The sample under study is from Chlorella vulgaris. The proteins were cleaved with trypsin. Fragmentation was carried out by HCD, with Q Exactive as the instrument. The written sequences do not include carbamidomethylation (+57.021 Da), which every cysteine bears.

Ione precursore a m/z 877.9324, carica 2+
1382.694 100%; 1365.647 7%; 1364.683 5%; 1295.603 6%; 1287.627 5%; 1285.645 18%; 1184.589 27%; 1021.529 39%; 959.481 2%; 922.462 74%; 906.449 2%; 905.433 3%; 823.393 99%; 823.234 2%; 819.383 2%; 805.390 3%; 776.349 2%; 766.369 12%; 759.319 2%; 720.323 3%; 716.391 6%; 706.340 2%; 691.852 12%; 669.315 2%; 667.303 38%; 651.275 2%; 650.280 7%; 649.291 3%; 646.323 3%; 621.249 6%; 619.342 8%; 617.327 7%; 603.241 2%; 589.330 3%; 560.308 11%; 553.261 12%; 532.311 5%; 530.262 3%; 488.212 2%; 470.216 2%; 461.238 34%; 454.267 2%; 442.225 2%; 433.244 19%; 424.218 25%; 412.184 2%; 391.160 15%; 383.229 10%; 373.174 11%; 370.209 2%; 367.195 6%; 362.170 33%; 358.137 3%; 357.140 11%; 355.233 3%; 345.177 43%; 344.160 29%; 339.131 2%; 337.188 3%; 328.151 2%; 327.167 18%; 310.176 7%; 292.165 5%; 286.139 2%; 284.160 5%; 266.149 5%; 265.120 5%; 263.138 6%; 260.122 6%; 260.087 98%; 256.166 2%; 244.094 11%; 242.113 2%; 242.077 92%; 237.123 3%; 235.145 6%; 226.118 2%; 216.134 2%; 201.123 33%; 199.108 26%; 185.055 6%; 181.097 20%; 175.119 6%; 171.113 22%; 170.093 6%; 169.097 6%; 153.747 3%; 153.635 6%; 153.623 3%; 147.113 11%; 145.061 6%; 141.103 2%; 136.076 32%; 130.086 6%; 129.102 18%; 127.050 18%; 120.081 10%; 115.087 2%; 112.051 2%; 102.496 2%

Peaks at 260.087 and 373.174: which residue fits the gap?
Measured gap 113.087 versus residue mass 113.084: a match to leucine or isoleucine (L/I).

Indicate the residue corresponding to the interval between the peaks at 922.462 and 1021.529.
Peak-to-peak difference 99.067; matches valine (V), residue mass 99.068.

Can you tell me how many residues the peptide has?
Number of residues: 17.

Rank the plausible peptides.
GSDIPTYVVGVNEGGYK (confidence 99%)

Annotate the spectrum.
127.050 = b2-H2O; 129.102 = y1-H2O; 130.086 = y1-NH3; 136.076 = imm Y; 145.061 = b2; 147.113 = y1; 171.113 = int PT-CO; 181.097 = int PT-H2O; 199.108 = int PT; 235.145 = int YV-CO; 237.123 = int TY-CO; 242.077 = b3-H2O; 244.094 = int NE; 256.166 = int VVG; 260.087 = b3; 263.138 = int YV; 265.120 = int TY; 292.165 = y2-H2O; 310.176 = y2; 344.160 = int PTY-H2O; 345.177 = a4; 355.233 = int VVGV; 358.137 = int NEGG; 362.170 = int PTY; 367.195 = y3; 370.209 = int VGVN; 373.174 = b4; 424.218 = y4; 461.238 = int PTYV; 553.261 = y5; 560.308 = int PTYVV; 617.327 = int PTYVVG; 649.291 = y6-H2O; 650.280 = y6-NH3; 667.303 = y6; 691.852 = y13^2+; 766.369 = y7; 805.390 = y8-H2O; 823.393 = y8; 905.433 = y9-NH3; 922.462 = y9; 1021.529 = y10; 1184.589 = y11; 1285.645 = y12; 1364.683 = y13-H2O; 1382.694 = y13

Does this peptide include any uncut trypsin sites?
There are none.

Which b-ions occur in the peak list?
b2, b3 and b4.

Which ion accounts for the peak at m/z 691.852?
The ion at m/z 691.852 is y13^2+, corresponding to the last 13 residues (PTYVVGVNEGGYK), charge 2+.

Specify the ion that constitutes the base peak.
Ion: y13. m/z: 1382.694. Corresponds to the last 13 residues (PTYVVGVNEGGYK), charge 1+.